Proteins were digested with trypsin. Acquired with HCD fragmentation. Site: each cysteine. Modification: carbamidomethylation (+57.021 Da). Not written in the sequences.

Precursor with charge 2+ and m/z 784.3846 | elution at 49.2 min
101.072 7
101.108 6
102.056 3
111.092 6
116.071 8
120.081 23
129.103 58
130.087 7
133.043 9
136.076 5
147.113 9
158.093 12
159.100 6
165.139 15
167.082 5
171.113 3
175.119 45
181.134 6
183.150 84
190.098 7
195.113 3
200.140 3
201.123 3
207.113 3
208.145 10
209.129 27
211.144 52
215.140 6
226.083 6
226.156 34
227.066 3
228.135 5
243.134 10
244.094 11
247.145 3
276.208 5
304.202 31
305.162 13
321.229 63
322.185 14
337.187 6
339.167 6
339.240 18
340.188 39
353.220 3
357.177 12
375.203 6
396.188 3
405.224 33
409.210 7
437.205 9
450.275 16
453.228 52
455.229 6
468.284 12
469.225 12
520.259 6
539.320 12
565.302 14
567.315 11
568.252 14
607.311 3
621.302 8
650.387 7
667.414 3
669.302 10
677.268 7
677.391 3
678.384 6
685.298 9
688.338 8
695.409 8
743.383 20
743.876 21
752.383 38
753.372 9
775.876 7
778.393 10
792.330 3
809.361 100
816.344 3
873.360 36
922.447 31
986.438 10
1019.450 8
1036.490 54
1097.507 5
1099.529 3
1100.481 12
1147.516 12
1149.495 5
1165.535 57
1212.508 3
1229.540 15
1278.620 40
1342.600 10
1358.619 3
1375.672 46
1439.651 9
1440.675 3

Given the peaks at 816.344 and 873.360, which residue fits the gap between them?
The spacing of 57.016 matches glycine (G), whose residue mass is 57.021.

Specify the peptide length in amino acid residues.
Its length is 13 residues.

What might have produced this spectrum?
KPLENLGM[Oxidation]TDMFR (prob. 0.98)

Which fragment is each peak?
809.36 [y(7)-64] | 321.23 [b(3)-18] | 1165.54 [y(10)-64] | 1036.49 [y(9)-64] | 453.23 [y(3)] | 1375.67 [y(12)-64] | 175.12 [y(1)] | 1278.62 [y(11)-64] | 340.19 [int PLE] | 752.38 [p-64^2] | 873.36 [y(7)] | 226.16 [b(2)] | 922.45 [y(8)-64] | 209.13 [b(2)-17] | 120.08 [imm F] | 339.24 [b(3)] | 450.28 [b(4)-18] | 1229.54 [y(10)] | 565.30 [b(5)-17] | 322.19 [y(2)] | 568.25 [y(4)] | 305.16 [y(2)-17] | 1100.48 [y(9)] | 468.28 [b(4)] | 357.18 [int LEN] | 158.09 [y(1)-17] | 567.32 [int PLENL] | 986.44 [y(8)] | 669.30 [y(5)] | 208.15 [b(2)-18] | 1342.60 [y(11)] | 1439.65 [y(12)] | 695.41 [b(6)] | 775.88 [p-17^2] | 339.17 [int LEN-18] | 101.11 [a(1)] | 678.38 [b(6)-17] | 667.41 [a(6)] | 102.06 [imm E] | 816.34 [y(6)] | 677.39 [b(6)-18] | 1212.51 [y(10)-17]

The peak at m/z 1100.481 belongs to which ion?
m/z 1100.481 is identified as y(9), representing the last 9 residues (NLGMTDMFR), charge 1+.